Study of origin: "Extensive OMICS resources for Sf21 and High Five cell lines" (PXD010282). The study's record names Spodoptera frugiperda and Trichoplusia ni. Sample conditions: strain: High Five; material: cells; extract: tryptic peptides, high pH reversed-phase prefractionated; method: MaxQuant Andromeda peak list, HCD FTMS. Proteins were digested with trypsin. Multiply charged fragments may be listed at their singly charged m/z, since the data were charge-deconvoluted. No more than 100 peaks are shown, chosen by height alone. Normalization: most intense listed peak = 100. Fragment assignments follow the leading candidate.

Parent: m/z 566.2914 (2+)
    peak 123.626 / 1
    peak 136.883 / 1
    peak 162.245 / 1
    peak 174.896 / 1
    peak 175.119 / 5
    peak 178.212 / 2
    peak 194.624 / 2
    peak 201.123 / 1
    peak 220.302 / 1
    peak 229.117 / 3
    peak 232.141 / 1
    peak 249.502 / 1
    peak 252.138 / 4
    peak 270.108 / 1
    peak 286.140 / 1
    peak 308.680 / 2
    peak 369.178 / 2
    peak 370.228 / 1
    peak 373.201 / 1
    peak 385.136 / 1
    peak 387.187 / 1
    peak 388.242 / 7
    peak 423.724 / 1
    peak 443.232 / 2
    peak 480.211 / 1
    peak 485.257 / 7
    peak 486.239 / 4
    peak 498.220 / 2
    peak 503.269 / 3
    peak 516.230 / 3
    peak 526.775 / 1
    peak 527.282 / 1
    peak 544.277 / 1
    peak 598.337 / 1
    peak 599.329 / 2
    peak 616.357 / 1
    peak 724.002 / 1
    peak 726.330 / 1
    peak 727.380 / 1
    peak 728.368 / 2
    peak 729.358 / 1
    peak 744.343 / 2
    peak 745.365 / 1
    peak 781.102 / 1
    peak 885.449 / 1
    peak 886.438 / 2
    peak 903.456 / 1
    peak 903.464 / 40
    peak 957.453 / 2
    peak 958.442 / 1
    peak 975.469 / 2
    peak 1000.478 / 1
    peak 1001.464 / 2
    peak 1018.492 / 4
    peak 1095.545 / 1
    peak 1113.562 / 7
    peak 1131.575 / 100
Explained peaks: y(1) (175.119), y(3) (388.242), y(4) (503.269), y(5) (616.357), y(5)^2+ (308.680), y(6)^2+ (373.201), y(7)^2+ (423.724), y(8) (903.464), y(9) (1018.492), b(2) (229.117), b(3) (286.140), b(4) (387.187), b(5) (516.230), b(7) (744.343), y(3)-18 (370.228), y(4)-18 (485.257), y(4)-17 (486.239), y(5)-17 (599.329), y(6)-18 (727.380), y(6)-17 (728.368), y(8)-18 (885.449), y(8)-17 (886.438), y(8)-18^2+ (443.232), y(9)-18 (1000.478), y(9)-17 (1001.464), b(4)-18 (369.178), b(5)-18 (498.220), b(7)-18 (726.330), a(2) (201.123), p (1131.575)
Proposed sequence: LDGTELN(+0.98)GRR
Reliability: near certain
Other contenders: nothing close
Modifications: deamidation on N7
Theoretical neutral mass: 1130.5680 Da
Bonds covered: 8 of 9
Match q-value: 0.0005